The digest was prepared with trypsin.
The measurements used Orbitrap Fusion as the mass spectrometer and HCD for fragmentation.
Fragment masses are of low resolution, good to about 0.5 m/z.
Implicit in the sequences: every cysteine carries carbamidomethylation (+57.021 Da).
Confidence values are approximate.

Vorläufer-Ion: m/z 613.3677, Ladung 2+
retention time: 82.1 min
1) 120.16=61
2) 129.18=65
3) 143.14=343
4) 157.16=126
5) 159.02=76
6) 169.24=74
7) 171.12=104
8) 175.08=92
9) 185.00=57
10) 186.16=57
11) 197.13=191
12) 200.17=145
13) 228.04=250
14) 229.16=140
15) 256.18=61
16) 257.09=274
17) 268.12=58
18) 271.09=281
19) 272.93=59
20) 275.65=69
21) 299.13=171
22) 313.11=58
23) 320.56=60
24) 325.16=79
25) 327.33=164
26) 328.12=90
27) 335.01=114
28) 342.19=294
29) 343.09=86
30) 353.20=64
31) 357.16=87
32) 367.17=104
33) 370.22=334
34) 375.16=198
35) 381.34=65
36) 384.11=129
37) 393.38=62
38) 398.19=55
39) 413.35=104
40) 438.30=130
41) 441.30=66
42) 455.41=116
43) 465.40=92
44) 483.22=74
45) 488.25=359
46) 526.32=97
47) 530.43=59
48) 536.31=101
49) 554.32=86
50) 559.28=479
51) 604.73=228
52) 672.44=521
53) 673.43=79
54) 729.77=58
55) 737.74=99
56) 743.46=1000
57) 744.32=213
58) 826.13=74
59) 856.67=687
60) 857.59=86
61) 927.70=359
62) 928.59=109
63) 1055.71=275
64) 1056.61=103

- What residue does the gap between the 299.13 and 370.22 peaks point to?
  With a residue mass of 71.04, alanine (A) matches the gap of 71.09.

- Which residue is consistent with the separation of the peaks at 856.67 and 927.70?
  Gap 71.03: alanine (A), residue mass 71.04.

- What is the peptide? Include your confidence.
  1. GIGAAIALALAER (0.99)

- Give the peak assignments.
  175.08 = y1 +R | 375.16 = y3 +AE | 488.25 = y4 +L | 559.28 = y5 +A | 672.44 = y6 +L | 743.46 = y7 +A | 856.67 = y8 +I | 927.70 = y9 +A | 1055.71 = y11 +GA | 171.12 = b2 +GI | 228.04 = b3 +G | 299.13 = b4 +A | 370.22 = b5 +A | 483.22 = b6 +I | 554.32 = b7 +A | 157.16 = y1-H2O | 357.16 = y3-H2O | 353.20 = b5-NH3 | 465.40 = b6-H2O | 536.31 = b7-H2O | 143.14 = a2 | 200.17 = a3 | 271.09 = a4 | 342.19 = a5 | 455.41 = y9-H2O^2 or a6 | 673.43 = y6+i | 744.32 = y7+i | 857.59 = y8+i | 928.59 = y9+i | 1056.61 = y11+i

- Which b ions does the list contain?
  b2, b3, b4, b5, b6 and b7.

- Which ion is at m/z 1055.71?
  That's y11 at m/z 1055.71, in other words the last 11 residues (GAAIALALAER), charge 1+.

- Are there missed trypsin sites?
  None present.